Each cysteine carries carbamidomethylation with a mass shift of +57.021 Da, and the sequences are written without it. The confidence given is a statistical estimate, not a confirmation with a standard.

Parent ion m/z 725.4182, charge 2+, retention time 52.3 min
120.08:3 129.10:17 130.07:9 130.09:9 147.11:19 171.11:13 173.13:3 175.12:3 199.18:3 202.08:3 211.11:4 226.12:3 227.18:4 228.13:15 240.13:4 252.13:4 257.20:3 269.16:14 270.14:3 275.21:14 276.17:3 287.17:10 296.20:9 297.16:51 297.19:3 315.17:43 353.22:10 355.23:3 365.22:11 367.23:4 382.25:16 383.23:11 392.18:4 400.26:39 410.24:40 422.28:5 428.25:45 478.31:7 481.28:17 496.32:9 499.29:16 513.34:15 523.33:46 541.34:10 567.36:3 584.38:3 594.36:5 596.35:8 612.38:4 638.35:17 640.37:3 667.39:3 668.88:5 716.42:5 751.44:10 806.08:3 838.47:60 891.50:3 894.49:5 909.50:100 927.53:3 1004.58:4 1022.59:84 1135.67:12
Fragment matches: 147.11 y1, 275.21 y2, 422.28 y3, 523.33 y4, 638.35 y5, 751.44 y6, 838.47 y7, 909.50 y8, 1022.59 y9, 1135.67 y10, 640.37 y12++, 668.88 y13++, 171.11 b2, 228.13 b3, 315.17 b4, 428.25 b5, 541.34 b6, 612.38 b7, 927.53 b10, 129.10 y1-H2O, 130.09 y1-NH3, 257.20 y2-H2O, 891.50 y8-H2O, 1004.58 y9-H2O, 297.16 b4-H2O, 410.24 b5-H2O, 594.36 b7-H2O, 287.17 a4, 400.26 a5, 513.34 a6, 584.38 a7, 716.42 p-H2O++, 199.18 int. IL-CO, 202.08 int. GGS, 227.18 int. IL, 276.17 int. FK, 120.08 immonium F
Top hit: IGGSILASLDTFKK
ID confidence: firm
Next best: none
PTMs: none; Calculated monoisotopic mass: 1448.8239 Da; Bonds covered: 13 of 13; Observed mass: 1448.822 Da

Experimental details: The sample is from Homo sapiens. Fragmentation | HCD.